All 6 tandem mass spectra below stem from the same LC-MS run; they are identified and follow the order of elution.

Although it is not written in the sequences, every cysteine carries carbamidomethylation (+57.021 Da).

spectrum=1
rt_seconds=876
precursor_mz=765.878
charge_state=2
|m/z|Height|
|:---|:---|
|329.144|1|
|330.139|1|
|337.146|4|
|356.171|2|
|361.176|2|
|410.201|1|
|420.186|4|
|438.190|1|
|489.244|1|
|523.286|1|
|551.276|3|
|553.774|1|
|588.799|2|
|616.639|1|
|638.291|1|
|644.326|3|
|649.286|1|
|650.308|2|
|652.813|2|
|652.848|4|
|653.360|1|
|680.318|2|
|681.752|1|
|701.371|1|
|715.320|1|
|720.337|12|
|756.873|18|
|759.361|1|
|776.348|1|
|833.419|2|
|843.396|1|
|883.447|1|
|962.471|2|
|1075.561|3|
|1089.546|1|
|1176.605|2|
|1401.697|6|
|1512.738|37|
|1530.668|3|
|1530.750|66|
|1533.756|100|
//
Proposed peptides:
1. EPQTIELAGECRK (confidence 0.99)
Mods: only the fixed ones
Share of listed intensity explained: 44%
Measured neutral mass: 1529.741 Da
Ions assigned:
b3-H2O: 337.146
b4-H2O: 438.190
b5-H2O: 551.276
y10 2+: 588.799
y11-NH3 2+: 644.326
y11 2+: 652.848
b6-H2O: 680.318
y12 2+: 701.371
y6: 720.337
parent-H2O 2+: 756.873
y7: 833.419
y8: 962.471
y9: 1075.561
y10: 1176.605
y12: 1401.697
parent: 1530.750

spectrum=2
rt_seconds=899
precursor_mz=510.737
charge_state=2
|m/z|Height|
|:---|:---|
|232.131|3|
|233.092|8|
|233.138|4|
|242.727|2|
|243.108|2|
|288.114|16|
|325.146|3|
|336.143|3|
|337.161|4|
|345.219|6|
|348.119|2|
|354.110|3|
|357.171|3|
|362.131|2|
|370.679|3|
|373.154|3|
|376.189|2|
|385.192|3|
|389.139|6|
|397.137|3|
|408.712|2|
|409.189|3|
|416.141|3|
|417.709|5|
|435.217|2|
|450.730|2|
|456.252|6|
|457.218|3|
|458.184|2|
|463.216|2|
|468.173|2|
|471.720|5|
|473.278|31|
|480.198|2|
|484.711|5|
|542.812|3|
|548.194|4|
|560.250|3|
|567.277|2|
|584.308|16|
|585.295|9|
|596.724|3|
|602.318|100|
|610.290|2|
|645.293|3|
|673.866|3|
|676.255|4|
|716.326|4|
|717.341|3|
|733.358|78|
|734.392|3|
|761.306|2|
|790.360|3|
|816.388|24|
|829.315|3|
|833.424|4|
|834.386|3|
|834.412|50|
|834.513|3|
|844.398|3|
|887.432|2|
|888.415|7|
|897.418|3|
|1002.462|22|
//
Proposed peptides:
1. DATMEQLGR (confidence 0.99)
Mods: none
Share of listed intensity explained: 72%
Measured neutral mass: 1019.459 Da
Ions assigned:
TM internal: 233.092
b3: 288.114
y3: 345.219
TME internal: 362.131
y7-NH3 2+: 409.189
y7 2+: 417.709
y4-NH3: 456.252
y4: 473.278
b5: 548.194
y5-H2O: 584.308
y5-NH3: 585.295
y5: 602.318
b6: 676.255
y6-NH3: 716.326
y6: 733.358
y7-H2O: 816.388
b8-NH3: 829.315
y7: 834.412
y8-H2O: 887.432
y8-NH3: 888.415

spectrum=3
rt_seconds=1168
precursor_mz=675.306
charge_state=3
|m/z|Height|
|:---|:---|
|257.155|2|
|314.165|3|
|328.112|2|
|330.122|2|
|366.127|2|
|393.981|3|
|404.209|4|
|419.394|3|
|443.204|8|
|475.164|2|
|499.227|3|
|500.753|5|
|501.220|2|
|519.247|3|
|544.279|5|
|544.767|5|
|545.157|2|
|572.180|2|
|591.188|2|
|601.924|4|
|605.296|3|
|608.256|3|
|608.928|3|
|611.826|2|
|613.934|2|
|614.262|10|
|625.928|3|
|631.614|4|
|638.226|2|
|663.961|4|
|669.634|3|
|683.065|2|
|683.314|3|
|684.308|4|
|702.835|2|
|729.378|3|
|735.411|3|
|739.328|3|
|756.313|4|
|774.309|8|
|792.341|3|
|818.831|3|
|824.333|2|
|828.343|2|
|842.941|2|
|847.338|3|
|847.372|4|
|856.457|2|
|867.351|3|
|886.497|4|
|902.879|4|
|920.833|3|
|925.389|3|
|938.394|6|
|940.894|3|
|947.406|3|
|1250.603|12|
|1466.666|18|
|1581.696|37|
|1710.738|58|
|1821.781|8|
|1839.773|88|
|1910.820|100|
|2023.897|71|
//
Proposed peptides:
1. IAEEDTDYSDRPLDEQK (confidence 0.99)
Mods: none
Share of listed intensity explained: 78%
Measured neutral mass: 2022.896 Da
Ions assigned:
b3: 314.165
DYS internal: 366.127
y3: 404.209
b4: 443.204
EEDT internal: 475.164
y8 2+: 500.753
y4-H2O: 501.220
y4: 519.247
y9 2+: 544.279
y15 3+: 613.934
parent-NH3 3+: 669.634
y11 2+: 683.314
y6: 729.378
b7-H2O: 756.313
b7: 774.309
y14-NH3 2+: 847.372
y16-NH3 2+: 947.406
y10: 1250.603
y12: 1466.666
y13: 1581.696
y14: 1710.738
y15-H2O: 1821.781
y15: 1839.773
y16: 1910.820
parent: 2023.897

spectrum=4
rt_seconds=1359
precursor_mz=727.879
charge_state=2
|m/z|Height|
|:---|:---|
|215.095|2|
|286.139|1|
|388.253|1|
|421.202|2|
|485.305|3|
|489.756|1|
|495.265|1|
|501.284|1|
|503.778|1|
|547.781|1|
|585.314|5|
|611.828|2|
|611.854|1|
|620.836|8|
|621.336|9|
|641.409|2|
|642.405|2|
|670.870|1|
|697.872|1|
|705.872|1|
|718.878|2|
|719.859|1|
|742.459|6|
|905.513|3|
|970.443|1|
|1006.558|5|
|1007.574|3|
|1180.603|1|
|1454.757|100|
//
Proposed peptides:
1. DVAYTYTRPLQK (confidence 0.99)
Mods: none
Share of listed intensity explained: 88%
Measured neutral mass: 1453.743 Da
Ions assigned:
b3: 286.139
y3: 388.253
y4: 485.305
y8-NH3 2+: 495.265
y8 2+: 503.778
y9 2+: 585.314
y10-H2O 2+: 611.828
y10 2+: 620.836
y10 2+ M+1: 621.336
y5: 641.409
parent-H2O 2+: 718.878
y6: 742.459
y7: 905.513
b8: 970.443
y8: 1006.558
b10: 1180.603
parent: 1454.757

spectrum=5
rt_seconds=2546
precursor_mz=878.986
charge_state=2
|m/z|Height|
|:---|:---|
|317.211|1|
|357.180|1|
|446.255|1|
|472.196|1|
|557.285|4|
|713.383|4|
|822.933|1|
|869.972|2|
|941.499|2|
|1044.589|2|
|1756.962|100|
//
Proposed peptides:
1. IKEADGVVEGTVIEAVK (confidence 0.90)
Mods: none
Share of listed intensity explained: 96%
Measured neutral mass: 1755.957 Da
Ions assigned:
y4: 446.255
b5: 557.285
b7: 713.383
parent-H2O 2+: 869.972
b9: 941.499
y10: 1044.589
parent: 1756.962

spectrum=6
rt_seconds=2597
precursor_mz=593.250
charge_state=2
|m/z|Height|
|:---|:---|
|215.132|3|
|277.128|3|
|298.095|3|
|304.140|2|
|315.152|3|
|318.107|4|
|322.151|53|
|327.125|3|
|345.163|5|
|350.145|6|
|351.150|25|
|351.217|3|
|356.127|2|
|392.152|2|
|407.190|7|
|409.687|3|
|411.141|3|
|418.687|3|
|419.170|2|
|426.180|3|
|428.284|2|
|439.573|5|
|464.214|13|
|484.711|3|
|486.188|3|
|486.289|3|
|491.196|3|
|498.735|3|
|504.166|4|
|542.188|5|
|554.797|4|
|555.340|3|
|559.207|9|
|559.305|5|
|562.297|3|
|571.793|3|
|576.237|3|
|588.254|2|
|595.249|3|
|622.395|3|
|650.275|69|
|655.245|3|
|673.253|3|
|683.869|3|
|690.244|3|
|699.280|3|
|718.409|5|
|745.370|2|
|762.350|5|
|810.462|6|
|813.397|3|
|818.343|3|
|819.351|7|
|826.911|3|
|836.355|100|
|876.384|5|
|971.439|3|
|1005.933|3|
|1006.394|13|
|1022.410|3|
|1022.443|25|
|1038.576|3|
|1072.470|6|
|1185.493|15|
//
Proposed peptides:
1. YWWGEGEMK (confidence 0.99)
Mods: none
Share of listed intensity explained: 60%
Measured neutral mass: 1184.485 Da
Ions assigned:
GEM internal: 318.107
a2: 322.151
b2: 350.145
y3: 407.190
y7-H2O 2+: 409.687
y7 2+: 418.687
y4: 464.214
y5-NH3: 576.237
y6: 650.275
y7-H2O: 818.343
y7: 836.355
y8: 1022.443
parent: 1185.493

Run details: Proteins were cut into peptides with trypsin.